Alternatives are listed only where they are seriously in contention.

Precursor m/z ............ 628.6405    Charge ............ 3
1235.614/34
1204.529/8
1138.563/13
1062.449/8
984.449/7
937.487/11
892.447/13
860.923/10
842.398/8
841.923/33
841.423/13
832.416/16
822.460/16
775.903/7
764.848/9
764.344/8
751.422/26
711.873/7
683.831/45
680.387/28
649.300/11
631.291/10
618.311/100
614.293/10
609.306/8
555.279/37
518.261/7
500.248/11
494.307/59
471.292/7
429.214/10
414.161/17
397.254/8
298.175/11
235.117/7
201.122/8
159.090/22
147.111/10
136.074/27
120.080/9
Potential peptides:
1) YGPSLMPGGSN(+0.98)AAWPHIK [0.99]
Chemical formula: C86H126N22O24S
Backbone bonds with an ion: 12 of 17
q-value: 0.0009
Neutral mass: 1882.900 Da
Residues whose order the peaks leave open: P3-L5, G8-S10, H16-I17
Fragment assignments:
y(12)++	618.311
y(4)	494.307
y(13)++	683.831
y(16)+++	555.279
y(12)	1235.614
y(5)	680.387
imm. Y	136.074
y(6)	751.422
imm. W	159.090
int. PGGSN(+0.98)	414.161
y(7)	822.460
y(16)++	832.416
y(11)	1138.563
b(6)	649.300
b(5)-H2O	500.248
int. PSL	298.175
y(8)	937.487
b(6)-H2O	631.291
y(1)	147.111
int. PSLM	429.214
y(17)++	860.923
y(12)-H2O++	609.306
y(3)	397.254
b(11)	1062.449
int. SL	201.122
b(13)	1204.529
int. PH	235.117
b(5)	518.261

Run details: Organisms in this study: Yarrowia lipolytica and Rhodotorula toruloides. Experimental condition: strain: IFO0880; material: cells; method: label-free data-dependent acquisition, Orbitrap Fusion Lumos. Proteolytic enzyme: trypsin. Peptides were fragmented with HCD.